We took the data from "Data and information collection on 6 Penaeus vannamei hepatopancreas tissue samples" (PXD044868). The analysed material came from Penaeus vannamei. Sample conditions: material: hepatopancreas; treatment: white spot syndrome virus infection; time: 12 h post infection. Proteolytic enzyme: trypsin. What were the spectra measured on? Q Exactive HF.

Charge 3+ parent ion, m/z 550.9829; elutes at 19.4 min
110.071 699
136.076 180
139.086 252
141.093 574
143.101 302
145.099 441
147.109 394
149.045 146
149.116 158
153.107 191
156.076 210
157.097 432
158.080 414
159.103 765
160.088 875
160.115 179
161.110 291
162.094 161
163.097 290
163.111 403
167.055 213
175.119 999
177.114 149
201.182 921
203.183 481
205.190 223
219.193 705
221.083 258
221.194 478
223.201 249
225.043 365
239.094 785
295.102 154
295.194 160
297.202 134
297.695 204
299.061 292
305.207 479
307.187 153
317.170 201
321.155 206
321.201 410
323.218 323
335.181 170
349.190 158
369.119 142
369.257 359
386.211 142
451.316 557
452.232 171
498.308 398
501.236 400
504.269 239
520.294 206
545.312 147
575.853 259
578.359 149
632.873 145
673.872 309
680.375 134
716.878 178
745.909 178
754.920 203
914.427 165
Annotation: [(175.119, "y1 +R"), (501.236, "y4 +NPD"), (914.427, "y8"), (369.257, "b1²⁺ +(+304.21)-K(+304.21)"), (575.853, "b5²⁺"), (632.873, "b6²⁺ +N")]
Rank 1: (+304.21)-K(+304.21)ANLDNPDR
Est. probability: 45%